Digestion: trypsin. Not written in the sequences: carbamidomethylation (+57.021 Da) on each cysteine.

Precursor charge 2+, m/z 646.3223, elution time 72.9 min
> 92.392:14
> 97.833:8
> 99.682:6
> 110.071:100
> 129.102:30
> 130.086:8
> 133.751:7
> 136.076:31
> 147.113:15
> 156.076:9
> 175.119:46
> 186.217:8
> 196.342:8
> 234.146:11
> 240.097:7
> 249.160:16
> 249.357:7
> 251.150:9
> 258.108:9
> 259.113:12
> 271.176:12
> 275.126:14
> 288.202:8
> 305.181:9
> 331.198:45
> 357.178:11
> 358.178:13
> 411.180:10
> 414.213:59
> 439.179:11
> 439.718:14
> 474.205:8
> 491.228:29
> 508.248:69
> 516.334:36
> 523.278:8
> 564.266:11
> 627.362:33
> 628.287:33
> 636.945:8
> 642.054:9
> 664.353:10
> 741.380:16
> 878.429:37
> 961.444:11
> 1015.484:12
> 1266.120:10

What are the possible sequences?
YIHHIHCPSK
Estimated probability: 99%
Not ruled out: nothing close

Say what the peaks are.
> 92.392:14 ?
> 97.833:8 ?
> 99.682:6 ?
> 110.071:100 H immonium
> 129.102:30 y1-H2O
> 130.086:8 y1-NH3
> 133.751:7 ?
> 136.076:31 Y immonium
> 147.113:15 y1
> 156.076:9 ?
> 175.119:46 ?
> 186.217:8 ?
> 196.342:8 ?
> 234.146:11 y2
> 240.097:7 ?
> 249.160:16 a2
> 249.357:7 ?
> 251.150:9 internal-IH
> 258.108:9 ?
> 259.113:12 ?
> 271.176:12 ?
> 275.126:14 internal-HH
> 288.202:8 ?
> 305.181:9 ?
> 331.198:45 y3
> 357.178:11 ?
> 358.178:13 ?
> 411.180:10 internal-IHC
> 414.213:59 b3
> 439.179:11 ?
> 439.718:14 y7^2
> 474.205:8 y4-NH3
> 491.228:29 y4
> 508.248:69 y8^2
> 516.334:36 ?
> 523.278:8 ?
> 564.266:11 b9-H2O^2
> 627.362:33 ?
> 628.287:33 y5
> 636.945:8 ?
> 642.054:9 ?
> 664.353:10 b5
> 741.380:16 ?
> 878.429:37 y7
> 961.444:11 b7
> 1015.484:12 y8
> 1266.120:10 ?

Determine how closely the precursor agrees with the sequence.
Calc. m/z 646.3219, error +0.7 ppm.